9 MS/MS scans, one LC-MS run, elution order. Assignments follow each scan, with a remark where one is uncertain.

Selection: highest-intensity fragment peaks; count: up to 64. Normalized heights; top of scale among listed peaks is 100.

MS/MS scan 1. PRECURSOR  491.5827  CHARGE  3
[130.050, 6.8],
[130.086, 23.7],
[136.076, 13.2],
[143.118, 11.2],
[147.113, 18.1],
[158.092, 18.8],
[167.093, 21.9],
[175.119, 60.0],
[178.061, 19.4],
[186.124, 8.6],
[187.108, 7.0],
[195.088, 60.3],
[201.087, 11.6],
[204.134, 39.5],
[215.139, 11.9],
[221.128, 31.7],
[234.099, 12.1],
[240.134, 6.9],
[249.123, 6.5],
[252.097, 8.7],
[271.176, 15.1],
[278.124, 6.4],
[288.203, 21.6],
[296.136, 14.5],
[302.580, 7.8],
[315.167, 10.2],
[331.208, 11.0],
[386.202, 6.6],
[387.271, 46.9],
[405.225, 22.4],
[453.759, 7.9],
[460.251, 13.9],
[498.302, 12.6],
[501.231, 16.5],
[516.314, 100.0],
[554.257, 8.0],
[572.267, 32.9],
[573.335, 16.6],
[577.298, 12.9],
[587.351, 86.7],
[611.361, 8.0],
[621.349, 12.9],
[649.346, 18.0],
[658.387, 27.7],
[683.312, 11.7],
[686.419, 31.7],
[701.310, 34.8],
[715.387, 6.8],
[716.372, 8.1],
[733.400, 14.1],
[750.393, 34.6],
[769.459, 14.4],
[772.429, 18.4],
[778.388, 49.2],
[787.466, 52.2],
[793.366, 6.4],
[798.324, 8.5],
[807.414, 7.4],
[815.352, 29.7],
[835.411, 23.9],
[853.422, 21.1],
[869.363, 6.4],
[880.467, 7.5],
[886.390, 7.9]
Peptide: KQEDAENAGE[Methyl]VLR, tentative, 60%
Peaks accounted for: y1-NH3+ (158.092); y1+ (175.119); b2-NH3+ (240.134); y2-NH3+ (271.176); b5-NH3++ (278.124); y2+ (288.203); b3+ (386.202); y3+ (387.271); b4+ (501.231); b5-H2O+ (554.257); b5+ (572.267); y5+ (587.351); y6+ (658.387); b6+ (701.310); y7+ (772.429); b7-NH3+ (798.324); b7+ (815.352); b8-NH3+ (869.363); b8+ (886.390)

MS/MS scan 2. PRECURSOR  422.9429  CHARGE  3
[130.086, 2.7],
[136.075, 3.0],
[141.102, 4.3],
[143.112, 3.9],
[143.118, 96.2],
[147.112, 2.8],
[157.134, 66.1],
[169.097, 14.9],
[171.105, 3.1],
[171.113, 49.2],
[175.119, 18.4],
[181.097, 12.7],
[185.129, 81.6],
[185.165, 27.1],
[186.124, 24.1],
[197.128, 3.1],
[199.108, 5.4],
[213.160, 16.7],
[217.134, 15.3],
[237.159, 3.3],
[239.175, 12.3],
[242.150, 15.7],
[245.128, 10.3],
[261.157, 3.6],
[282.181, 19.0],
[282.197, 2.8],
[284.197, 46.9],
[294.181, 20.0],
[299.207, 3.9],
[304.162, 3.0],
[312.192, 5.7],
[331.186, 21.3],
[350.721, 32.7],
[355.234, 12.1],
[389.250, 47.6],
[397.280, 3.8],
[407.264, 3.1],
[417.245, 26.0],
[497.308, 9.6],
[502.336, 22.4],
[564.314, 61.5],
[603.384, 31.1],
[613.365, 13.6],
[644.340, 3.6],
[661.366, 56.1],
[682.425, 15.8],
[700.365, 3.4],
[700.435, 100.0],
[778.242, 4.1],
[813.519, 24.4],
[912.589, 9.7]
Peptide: AVALVLPTLK[Carbamidomethyl]GK, leaning, 70%
Peaks accounted for: y1-NH3+ (130.086); a2+ (143.118); y1+ (147.112); int(AL-CO) (157.134); b2+ (171.113); int(PT-H2O) (181.097); int(AL) (185.129); int(LV-CO) (185.165); y2-H2O+ (186.124); int(PT) (199.108); int(LV) (213.160); b3+ (242.150); int(VAL) (284.197); int(LPT-H2O) (294.181); int(LK[Carbamidomethyl]) (299.207); int(LPT) (312.192); y6++ (350.721); b4+ (355.234); y3+ (389.250); int(ALVL) (397.280); y7++ (407.264); int(PTLK[Carbamidomethyl]) (497.308); y4+ (502.336); y5+ (603.384); y6-H2O+ (682.425); y6+ (700.435); y7+ (813.519); y8+ (912.589)

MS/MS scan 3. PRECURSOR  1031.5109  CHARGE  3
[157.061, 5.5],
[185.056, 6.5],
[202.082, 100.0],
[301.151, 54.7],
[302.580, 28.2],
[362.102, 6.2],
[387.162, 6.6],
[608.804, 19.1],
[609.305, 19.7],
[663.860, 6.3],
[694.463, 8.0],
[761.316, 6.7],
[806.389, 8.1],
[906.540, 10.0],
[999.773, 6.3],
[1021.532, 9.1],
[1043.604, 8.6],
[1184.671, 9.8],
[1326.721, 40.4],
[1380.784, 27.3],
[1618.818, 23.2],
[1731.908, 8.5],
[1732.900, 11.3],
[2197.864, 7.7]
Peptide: SNVVDDMVNSNAILYEPGEHPDHVVVIK with an M+2 precursor, tentative, 60%; alternatively SNVVDDMVNSN[Deamidated]AILYEPGEHPDHVVVIK with an M+1 precursor, doubtful, 15%; alternatively SNVVDDMVN[Deamidated]SNAILYEPGEHPDHVVVIK with an M+1 precursor, doubtful, 15%
Peaks accounted for, taking the likeliest candidate: b2-NH3+ (185.056); b2+ (202.082); b3+ (301.151); int(DDM) (362.102); int(NSNA) (387.162); y12++ (663.860); y6+ (694.463); b7+ (761.316); y8+ (906.540); y9+ (1043.604); y12+ (1326.721); y14+ (1618.818); y15+ (1731.908); y15+ M+1 (1732.900)

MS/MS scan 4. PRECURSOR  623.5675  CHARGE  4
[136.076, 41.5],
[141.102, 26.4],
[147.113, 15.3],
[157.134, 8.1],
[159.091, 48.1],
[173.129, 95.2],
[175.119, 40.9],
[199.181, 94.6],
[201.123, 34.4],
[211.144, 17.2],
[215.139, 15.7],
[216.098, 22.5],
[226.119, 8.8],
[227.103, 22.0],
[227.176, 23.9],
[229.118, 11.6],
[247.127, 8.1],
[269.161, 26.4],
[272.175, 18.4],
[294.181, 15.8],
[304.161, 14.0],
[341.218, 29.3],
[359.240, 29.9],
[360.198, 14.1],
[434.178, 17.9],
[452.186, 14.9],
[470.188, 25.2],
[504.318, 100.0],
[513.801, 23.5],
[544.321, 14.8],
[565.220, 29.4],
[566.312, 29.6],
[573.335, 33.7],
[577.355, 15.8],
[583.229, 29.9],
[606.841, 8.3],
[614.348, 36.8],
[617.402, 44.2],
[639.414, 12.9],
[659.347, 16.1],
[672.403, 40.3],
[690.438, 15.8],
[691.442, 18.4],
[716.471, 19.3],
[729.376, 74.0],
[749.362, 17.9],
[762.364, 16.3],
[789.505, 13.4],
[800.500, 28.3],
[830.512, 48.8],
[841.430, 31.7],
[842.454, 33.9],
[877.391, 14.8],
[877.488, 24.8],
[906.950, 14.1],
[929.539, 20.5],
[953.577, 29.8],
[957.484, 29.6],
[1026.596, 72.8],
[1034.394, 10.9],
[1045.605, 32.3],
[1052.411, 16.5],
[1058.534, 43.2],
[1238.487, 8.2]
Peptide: LIEGAGHMPQEDWPEKVVDALR with an M+1 precursor, confident, 99%
Modifications: none
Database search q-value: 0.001
Peaks accounted for: Imm-W (159.091); y1+ (175.119); a2+ (199.181); b2+ (227.176); y3+ (359.240); int(PQED) (470.188); y9++ (513.801); y5+ (573.335); y10++ (606.841); y6+ (672.403); y7+ (800.500); y14++ (841.430); y15++ (906.950); y8+ (929.539); y9+ (1026.596)

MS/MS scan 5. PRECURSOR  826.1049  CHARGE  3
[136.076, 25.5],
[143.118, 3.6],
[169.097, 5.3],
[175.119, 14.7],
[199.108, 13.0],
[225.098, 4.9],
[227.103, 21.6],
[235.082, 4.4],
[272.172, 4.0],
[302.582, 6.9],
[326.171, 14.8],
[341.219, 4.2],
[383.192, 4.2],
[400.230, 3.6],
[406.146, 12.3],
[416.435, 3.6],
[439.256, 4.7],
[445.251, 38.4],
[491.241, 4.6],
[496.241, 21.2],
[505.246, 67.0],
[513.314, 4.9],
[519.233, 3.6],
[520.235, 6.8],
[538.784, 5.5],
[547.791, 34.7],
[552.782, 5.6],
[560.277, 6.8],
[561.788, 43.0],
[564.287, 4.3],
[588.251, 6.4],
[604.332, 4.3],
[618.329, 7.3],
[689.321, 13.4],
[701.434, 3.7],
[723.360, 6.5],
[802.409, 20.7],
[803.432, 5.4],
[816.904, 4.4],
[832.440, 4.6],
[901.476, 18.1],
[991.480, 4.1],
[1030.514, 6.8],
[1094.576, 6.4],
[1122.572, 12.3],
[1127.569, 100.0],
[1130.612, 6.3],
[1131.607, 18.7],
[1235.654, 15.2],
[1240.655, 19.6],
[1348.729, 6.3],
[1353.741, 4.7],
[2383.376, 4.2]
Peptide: HSFTIHTGAGLIIPEVLEDGNVR with an M+1 precursor, confident, 99%
Modifications: none
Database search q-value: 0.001
Peaks accounted for: y1+ (175.119); int(PE-CO) (199.108); b2+ (225.098); int(PE) (227.103); int(PEV) (326.171); int(IPEV) (439.256); y4+ (445.251); b10-H2O++ (496.241); b10++ (505.246); b11-H2O++ (552.782); y5+ (560.277); b11++ (561.788); y10++ (564.287); b12++ (618.329); y6+ (689.321); b6+ (723.360); y7+ (802.409); y8+ (901.476); b10-H2O+ (991.480); y9+ (1030.514); a11+ (1094.576); b11+ (1122.572); y10+ (1127.569); b12+ (1235.654); y11+ (1240.655); b13+ (1348.729); y12+ (1353.741)

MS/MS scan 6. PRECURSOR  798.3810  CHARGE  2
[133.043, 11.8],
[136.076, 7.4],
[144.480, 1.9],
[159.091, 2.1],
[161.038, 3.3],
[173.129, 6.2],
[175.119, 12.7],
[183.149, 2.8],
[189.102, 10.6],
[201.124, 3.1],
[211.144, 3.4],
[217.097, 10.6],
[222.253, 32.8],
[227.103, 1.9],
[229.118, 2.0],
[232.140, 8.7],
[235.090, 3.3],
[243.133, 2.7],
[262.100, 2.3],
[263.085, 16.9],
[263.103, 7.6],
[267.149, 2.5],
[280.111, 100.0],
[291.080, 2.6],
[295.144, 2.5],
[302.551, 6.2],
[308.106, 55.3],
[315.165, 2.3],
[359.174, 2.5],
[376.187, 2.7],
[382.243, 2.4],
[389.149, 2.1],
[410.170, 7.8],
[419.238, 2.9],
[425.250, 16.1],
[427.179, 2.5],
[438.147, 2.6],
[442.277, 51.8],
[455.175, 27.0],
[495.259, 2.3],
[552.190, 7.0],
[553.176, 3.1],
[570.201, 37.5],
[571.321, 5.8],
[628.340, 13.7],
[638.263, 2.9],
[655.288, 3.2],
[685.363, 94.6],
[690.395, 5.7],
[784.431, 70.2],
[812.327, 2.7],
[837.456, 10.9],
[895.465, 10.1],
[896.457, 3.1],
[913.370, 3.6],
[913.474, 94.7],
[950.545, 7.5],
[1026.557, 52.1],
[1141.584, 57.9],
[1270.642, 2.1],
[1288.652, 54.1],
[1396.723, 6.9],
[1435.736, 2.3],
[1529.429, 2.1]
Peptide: not identified

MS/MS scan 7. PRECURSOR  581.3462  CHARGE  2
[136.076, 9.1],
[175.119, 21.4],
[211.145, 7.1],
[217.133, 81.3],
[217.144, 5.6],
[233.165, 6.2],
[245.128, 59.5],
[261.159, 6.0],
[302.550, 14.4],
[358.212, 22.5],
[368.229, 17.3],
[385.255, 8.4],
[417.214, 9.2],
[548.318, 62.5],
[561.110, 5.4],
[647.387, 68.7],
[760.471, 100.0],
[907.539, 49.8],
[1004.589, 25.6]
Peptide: GVPFLVYPIR with an M+1 precursor, confident, 99%
Modifications: none
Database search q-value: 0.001
Peaks accounted for: Imm-Y (136.076); y1+ (175.119); int(PI) (211.145); int(PF-CO) (217.133); int(FL-CO) (233.165); int(PF) (245.128); int(FL) (261.159); int(PFL) (358.212); y3-NH3+ (368.229); y3+ (385.255); y4+ (548.318); y5+ (647.387); y6+ (760.471); y7+ (907.539); y8+ (1004.589)

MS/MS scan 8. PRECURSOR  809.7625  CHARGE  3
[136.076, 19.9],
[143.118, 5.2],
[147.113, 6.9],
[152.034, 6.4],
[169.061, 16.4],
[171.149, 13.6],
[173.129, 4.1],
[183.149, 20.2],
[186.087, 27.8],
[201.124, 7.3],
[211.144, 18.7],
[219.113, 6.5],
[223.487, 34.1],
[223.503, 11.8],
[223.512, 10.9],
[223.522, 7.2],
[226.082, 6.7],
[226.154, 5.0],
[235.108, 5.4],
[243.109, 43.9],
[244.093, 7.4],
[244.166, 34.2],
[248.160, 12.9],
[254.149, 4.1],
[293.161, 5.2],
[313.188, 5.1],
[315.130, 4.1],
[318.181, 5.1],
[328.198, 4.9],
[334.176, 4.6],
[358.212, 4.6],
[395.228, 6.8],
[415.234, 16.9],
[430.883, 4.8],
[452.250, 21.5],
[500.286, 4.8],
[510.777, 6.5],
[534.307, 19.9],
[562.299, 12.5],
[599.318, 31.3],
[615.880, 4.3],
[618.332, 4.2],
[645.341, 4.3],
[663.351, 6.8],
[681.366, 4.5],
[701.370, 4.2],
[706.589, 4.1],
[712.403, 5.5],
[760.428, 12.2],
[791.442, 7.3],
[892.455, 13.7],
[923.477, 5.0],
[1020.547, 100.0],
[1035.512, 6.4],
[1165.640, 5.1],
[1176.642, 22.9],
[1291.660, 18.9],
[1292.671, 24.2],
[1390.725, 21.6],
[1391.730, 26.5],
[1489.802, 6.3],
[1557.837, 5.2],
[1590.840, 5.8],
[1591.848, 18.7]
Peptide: GQGIYAFVTVVDGVPYSEQLRK with an M+1 precursor, confident, 99%
Modifications: none
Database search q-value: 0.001
Peaks accounted for: Imm-Y (136.076); y1+ (147.113); b2-NH3+ (169.061); b2+ (186.087); b3-NH3+ (226.082); b3+ (243.109); int(GVP) (254.149); int(AFV) (318.181); y5-H2O++ (328.198); int(GIY) (334.176); y8++ (510.777); y6+ (760.428); y8+ (1020.547); y10+ (1176.642); y11+ (1291.660); y11+ M+1 (1292.671); y12+ (1390.725); y12+ M+1 (1391.730); y13+ (1489.802); y14+ (1590.840); y14+ M+1 (1591.848)

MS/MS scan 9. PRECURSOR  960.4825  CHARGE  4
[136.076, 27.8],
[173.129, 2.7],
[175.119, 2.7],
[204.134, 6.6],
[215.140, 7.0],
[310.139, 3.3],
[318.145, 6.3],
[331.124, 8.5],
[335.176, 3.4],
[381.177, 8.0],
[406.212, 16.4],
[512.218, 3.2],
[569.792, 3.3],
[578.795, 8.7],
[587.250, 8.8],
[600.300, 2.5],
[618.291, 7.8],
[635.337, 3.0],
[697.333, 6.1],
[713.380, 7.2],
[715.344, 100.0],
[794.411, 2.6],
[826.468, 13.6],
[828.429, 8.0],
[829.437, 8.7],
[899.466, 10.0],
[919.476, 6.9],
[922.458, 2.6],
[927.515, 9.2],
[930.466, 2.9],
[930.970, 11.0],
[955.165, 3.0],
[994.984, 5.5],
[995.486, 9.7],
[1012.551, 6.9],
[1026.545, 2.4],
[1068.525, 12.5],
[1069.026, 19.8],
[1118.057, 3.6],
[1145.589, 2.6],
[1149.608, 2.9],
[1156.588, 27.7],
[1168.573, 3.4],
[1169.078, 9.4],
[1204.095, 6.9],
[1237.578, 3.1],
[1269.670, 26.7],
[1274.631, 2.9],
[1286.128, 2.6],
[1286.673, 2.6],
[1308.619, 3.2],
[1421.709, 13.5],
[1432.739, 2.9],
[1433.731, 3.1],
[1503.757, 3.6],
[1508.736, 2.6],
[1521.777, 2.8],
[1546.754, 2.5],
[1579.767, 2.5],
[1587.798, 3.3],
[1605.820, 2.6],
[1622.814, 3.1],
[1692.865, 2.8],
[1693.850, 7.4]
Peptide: unknown

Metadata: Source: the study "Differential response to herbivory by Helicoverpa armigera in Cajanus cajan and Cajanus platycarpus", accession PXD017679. The specimen is from Cajanus cajan. Experimental condition: material: leaf. The peptides result from digestion with trypsin. MS instrument: Q Exactive HF.